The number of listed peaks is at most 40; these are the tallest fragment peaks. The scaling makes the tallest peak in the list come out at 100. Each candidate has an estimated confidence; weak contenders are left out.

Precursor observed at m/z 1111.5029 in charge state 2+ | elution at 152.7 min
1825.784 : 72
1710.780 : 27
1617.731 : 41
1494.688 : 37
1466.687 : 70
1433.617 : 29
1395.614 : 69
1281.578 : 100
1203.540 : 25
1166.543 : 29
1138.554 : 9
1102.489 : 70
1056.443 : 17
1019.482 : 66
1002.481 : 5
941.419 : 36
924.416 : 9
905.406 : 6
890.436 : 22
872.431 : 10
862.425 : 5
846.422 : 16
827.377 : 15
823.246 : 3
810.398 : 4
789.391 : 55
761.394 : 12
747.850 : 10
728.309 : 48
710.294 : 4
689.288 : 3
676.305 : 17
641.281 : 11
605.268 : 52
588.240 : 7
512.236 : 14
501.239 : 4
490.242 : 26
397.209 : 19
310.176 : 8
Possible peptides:
1. RAFDDAITEFDNVSEDSYK 99%
Modified residues: none; Molecular formula: C96H140N24O37; Mass error: +4.6 ppm; Matched intensity: 93%; Bonds covered: 14 of 18; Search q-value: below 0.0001; From protein: 14-3-3 protein (BN1205_049880, B9Q0N7); Residues: 266-284; Residues whose order the peaks leave open: R1-D4, Y18-K19
Interpreted peaks:
310.176: y2
397.209: y3
490.242: b4
501.239: b9-H2O++
512.236: y4
588.240: b5-NH3
605.268: b5
641.281: y5
676.305: b6
710.294: y6-H2O
728.309: y6
747.850: b13++
761.394: a7
789.391: b7
827.377: y7
872.431: b8-H2O
890.436: b8
941.419: y8
1019.482: b9
1056.443: y9
1102.489: p-H2O++
1138.554: a10
1166.543: b10
1281.578: b11
1395.614: b12
1433.617: y12
1466.687: a13
1494.688: b13
1617.731: y14
1710.780: b15
1825.784: b16

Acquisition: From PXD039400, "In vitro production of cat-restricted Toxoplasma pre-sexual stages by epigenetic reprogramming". The study covers Homo sapiens and Toxoplasma gondii RH. Sample details: strain: RH AP2XII-1 mAID / AP2XI-2 mAID; material: infected human foreskin fibroblast cells; genotype: AP2XII-1 and AP2XI-2 conditional double knockdown (auxin-inducible degron); treatment: indole-3-acetic acid (AP2 depletion); time: 48 h; medium: DMEM with 10% fetal bovine serum. The digesting enzyme was trypsin. Spectra from Q Exactive HF.